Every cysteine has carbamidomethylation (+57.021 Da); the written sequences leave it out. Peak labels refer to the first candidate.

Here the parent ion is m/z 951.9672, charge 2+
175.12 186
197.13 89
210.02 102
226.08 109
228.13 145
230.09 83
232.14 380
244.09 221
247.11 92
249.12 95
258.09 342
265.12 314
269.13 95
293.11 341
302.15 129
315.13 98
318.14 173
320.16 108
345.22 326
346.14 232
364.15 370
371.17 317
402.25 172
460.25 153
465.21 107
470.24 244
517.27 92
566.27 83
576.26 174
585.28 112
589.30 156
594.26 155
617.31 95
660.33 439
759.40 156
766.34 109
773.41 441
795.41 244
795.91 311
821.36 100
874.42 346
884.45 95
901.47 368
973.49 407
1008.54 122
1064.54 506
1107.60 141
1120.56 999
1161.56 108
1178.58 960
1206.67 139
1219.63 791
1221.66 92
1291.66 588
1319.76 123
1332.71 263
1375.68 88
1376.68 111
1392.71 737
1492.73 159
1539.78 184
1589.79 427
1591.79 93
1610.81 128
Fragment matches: y1 (175.12) | y2 (232.14) | y3 (345.22) | y4 (460.25) | y5 (589.30) | y6 (660.33) | y7 (773.41) | y8 (901.47) | y9 (1064.54) | y10 (1178.58) | y11 (1291.66) | y12 (1392.71) | y13 (1539.78) | y14 (1610.81) | b2 (293.11) | b3 (364.15) | y8-NH3 (884.45) | y10-NH3 (1161.56) | y12-NH3 (1375.68) | b3-H2O (346.14) | b5-H2O (594.26) | a2 (265.12) | int. LN (228.13) | int. FT (249.12) | int. AFT-H2O (302.15) | int. AFT (320.16) | y12-NH3 13C (1376.68)
Ranking:
1. EYAFTLNYQLAEDLGR (99%)
Modified residues: none
Intensity explained: 50%
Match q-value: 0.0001
Precursor neutral mass: 1901.920 Da

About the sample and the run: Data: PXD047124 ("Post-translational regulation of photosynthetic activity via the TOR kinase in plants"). Sampled organism(s): Nicotiana benthamiana. Recorded for this sample: material: leaf; treatment: biotin labelling; time: 2 h; extract: streptavidin enrichment of biotinylated proteins. Digestion enzyme: trypsin. How were the spectra acquired? On Q Exactive, using HCD.